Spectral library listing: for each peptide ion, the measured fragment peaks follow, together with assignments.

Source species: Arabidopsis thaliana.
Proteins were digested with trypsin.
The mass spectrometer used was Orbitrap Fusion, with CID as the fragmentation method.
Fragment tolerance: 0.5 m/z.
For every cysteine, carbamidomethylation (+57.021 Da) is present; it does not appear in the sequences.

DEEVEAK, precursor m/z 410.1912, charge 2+
147.08   5 = y1
171.81   5
175.07   3
180.90   3
189.93   3
196.02   3
198.98   8
200.07   5
208.83   5
217.02   40 = a2
217.38   7
218.13   11 = y2
219.15   3
227.08   5 = b2-H2O
229.90   3
231.00   9
232.14   11
244.03   4
244.55   4
245.12   50 = b2
246.16   3
256.01   3
272.17   5
278.89   10
280.59   3
281.64   2
296.01   30
296.35   3
296.95   6
316.02   9
317.13   2
318.13   4
319.25   2
320.06   5
328.54   8
331.67   4
334.90   3
337.14   3
345.85   4
346.32   3
347.16   18 = y3
348.14   7
348.85   4
350.38   2
352.74   4
353.27   3
353.58   3
357.15   17
358.67   5
364.12   4
365.27   4
368.98   5
369.68   5
373.28   3
373.90   49
374.41   4
374.93   38
375.63   3
377.58   4
379.20   3
380.74   6
386.01   6
386.69   3
387.74   4
388.33   16
390.25   6
391.12   8
391.65   35
392.07   52
392.53   24
393.02   59
393.79   9
397.53   3
400.63   34
401.07   51 = parent-H2O^2+
401.56   23
401.88   7
402.25   11
446.24   33 = y4
447.17   7 = y4 iso1
470.14   3
473.16   8 = b4
476.19   3
489.25   3
515.50   3
550.53   3
557.24   4 = y5-H2O
558.24   5
566.00   2
575.27   100 = y5
575.80   5
576.29   24
577.20   10
602.09   15 = b5
604.34   4
616.84   4
629.11   6
645.05   3
661.35   4
673.10   2
Confidence: high

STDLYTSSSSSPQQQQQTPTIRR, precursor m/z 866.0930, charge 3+
285.97   11
304.14   12 = b3
321.63   18
375.11   8
417.20   23 = b4
500.96   11
547.40   10
552.27   12
564.47   11
580.11   17
581.14   12
663.14   10
681.18   8 = b6
681.59   10
683.72   10
726.27   10
735.90   9
736.29   14
740.92   17 = y12^2+
741.50   19
751.30   12
752.26   19
752.80   13
753.32   22
759.81   8
761.64   9
762.72   9
766.13   14
779.72   15
784.30   9
784.65   17 = y13^2+
785.30   42
790.96   16
791.44   20
794.22   20
802.38   11
809.58   25
810.03   15
811.96   8
814.51   19
819.18   9
821.29   14
821.68   11
824.73   16
825.55   10
827.06   11
827.56   15
827.89   10
828.56   35
829.63   16
830.75   17
832.22   34
833.85   10
837.05   8
837.89   21
839.33   8
839.94   19
840.67   11
846.62   10
847.90   11
848.51   61
849.15   73
849.75   18
850.12   9
853.78   18
854.72   100 = b16-H2O^2+
855.31   9 = b8
857.39   12
857.83   18
858.21   42
906.68   11
914.98   18 = y16^2+
915.74   28
916.28   9
932.43   11
941.33   9
945.90   10
958.52   18 = y17^2+
959.06   15
959.46   27
990.90   8
999.94   10
1000.64   10
1001.22   13
1001.88   10
1008.92   82 = y18^2+
1009.39   46
1009.84   78
1010.58   29
1073.81   10
1081.97   11
1082.53   11
1090.46   13
1091.01   45 = y19^2+
1091.45   37
1092.07   36
1125.96   10
1139.22   9
1166.16   10
1205.39   9
Confidence: high

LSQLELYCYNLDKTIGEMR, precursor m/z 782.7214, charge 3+
306.32   6
329.27   7 = b3
331.13   5
417.67   6
442.27   10 = b4
458.28   6
470.09   5
492.21   22 = y4
531.29   10
553.20   11 = b5-H2O
554.27   6
571.29   15 = b5
572.37   6 = b5 iso1
589.01   7 = y10^2+
603.10   15
638.27   25
638.80   9
666.24   5
668.40   16
669.28   5
671.23   5
673.85   5
684.37   10 = b6
684.80   6
685.28   7
685.80   8
694.83   17
710.01   14
710.54   52
711.05   7
715.90   29
716.30   43 = y17^3+
716.73   5
717.33   10
718.36   7
723.52   5
739.76   6
742.49   9
745.38   8
750.25   21 = y12^2+
750.95   32
751.55   7
752.18   5
757.68   6
760.41   6
764.59   5
765.11   16
765.90   7
769.29   6
771.03   12
771.43   11
771.88   13
772.40   9
773.43   8
773.86   7
805.26   5
819.80   8
831.84   49 = y13^2+
832.42   87
833.06   14
851.22   5
888.49   48 = y14^2+
888.97   58
889.52   20
896.23   5
902.45   6
908.81   7
911.64   5
919.36   10
928.02   6 = b15^2+
938.98   5
952.95   53
953.43   100 = y15^2+
953.97   40
954.51   9
957.78   5
959.45   13
960.33   18
960.75   5
993.70   5
1002.64   15
1009.43   27 = y16^2+
1010.08   95
1010.56   18
1011.00   13
1017.00   6
1058.96   6
1059.42   9
1060.57   5
1064.55   5
1065.40   5
1066.23   9
1073.56   19 = y17^2+
1074.02   36
1074.54   12
1109.28   5
1117.09   5
1117.42   12 = y18^2+
1117.99   9
1122.65   8
Confidence: high